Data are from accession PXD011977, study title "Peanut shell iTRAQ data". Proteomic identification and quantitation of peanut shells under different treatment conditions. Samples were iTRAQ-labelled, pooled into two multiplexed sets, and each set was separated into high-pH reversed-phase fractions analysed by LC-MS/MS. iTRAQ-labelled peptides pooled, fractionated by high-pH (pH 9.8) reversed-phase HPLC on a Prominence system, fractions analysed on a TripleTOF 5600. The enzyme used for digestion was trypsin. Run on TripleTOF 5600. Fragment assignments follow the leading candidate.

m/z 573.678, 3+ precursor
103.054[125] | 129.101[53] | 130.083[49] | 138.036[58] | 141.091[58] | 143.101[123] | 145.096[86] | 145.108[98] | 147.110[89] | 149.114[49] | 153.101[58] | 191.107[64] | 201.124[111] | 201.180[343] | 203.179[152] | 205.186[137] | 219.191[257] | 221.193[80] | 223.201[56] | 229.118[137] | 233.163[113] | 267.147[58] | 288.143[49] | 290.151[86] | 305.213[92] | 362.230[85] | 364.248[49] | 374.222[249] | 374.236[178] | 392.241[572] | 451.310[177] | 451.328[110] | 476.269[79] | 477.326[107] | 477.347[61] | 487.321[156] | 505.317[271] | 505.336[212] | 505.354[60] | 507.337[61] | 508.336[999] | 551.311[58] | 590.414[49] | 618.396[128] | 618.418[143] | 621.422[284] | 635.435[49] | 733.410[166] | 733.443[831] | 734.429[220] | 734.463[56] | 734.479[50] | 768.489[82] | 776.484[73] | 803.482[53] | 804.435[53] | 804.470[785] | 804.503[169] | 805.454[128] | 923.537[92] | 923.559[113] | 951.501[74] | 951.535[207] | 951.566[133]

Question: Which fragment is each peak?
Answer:
201.124	internal LD-CO
229.118	internal LD
305.213	whole tag
364.248	a1
392.241	b1
451.310	y1
477.326	a2
487.321	b2-H2O
505.336	b2
508.336	y2
551.311	y7 2+
590.414	a3
618.418	b3
621.422	y3
733.443	b4
768.489	y4
804.470	b5
923.537	a6
951.535	b6

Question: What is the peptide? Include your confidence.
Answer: (+304.21)-SILDAFFLGK(+304.21) (confidence 0.99)

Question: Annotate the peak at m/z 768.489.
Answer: m/z 768.489 is identified as y4, representing the last 4 residues (FLGK), charge 1+.

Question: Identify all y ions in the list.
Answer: y1, y2, y3, y4 and y7.